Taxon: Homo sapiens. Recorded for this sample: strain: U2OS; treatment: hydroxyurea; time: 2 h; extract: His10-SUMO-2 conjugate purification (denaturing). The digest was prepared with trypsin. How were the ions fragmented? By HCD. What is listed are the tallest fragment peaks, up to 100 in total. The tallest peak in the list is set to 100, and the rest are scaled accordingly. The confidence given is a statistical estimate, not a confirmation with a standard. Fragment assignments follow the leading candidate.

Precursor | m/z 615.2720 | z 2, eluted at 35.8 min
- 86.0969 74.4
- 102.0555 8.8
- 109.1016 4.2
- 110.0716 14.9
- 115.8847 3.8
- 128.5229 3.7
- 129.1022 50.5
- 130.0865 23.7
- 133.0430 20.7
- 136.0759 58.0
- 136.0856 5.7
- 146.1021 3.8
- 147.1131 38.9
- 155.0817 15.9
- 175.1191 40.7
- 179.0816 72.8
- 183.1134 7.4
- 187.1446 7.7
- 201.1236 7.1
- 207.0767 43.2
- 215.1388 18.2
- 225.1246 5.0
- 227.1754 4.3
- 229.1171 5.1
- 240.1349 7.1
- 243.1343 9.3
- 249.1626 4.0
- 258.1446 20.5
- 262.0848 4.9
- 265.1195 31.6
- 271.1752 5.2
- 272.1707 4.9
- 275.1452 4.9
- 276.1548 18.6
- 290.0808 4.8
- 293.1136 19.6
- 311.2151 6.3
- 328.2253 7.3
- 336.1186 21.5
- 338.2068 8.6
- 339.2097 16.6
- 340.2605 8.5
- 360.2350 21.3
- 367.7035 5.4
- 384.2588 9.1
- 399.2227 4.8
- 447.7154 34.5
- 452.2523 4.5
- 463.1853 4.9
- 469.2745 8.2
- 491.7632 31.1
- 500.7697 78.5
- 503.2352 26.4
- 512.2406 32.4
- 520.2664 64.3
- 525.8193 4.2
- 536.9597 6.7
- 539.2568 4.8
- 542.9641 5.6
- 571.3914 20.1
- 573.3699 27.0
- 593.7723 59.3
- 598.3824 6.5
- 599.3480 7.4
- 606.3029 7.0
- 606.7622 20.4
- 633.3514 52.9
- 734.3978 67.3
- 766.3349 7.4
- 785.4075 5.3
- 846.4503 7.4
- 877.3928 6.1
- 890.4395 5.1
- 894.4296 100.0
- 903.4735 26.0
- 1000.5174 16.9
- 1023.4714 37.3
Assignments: 147.11 = y1 +K; 360.24 = y3 +GR; 520.27 = y4 +C(cam); 633.35 = y5 +I; 734.40 = y6 +T; 367.70 = y6^2; 894.43 = y7 +C(cam); 447.72 = y7^2; 1023.47 = y8 +E; 512.24 = y8^2; 207.08 = b1 +(carb)-Y; 336.12 = b2 +E; 129.10 = y1-H2O; 130.09 = y1-NH3; 503.24 = y4-NH3; 179.08 = a1; 606.76 = parent-NH3^2; 187.14 = int. TI-CO; 215.14 = int. TI; 262.08 = int. C(cam)T; 290.08 = int. EC(cam); 86.10 = immonium L/I; 102.06 = immonium E; 133.04 = immonium C(cam); 136.08 = immonium Y
Plausible peptides:
#1 (carb)-YEC(cam)TIC(cam)GRK	confident, 99%
Modified residues: carbamylation on the N-terminus, carbamidomethylation on C3 and carbamidomethylation on C6; Theoretical neutral mass: 1228.5329 Da; Precursor mass error: -2.8 ppm; Share of listed intensity explained: 58%; Cleavages seen: 7 of 8; Protein: Zinc finger and BTB domain-containing protein 2 (ZBTB2, Q8N680); Position in protein: 363-371; Neutral mass: 1228.529 Da; Order not fixed by the main ion series: G7-R8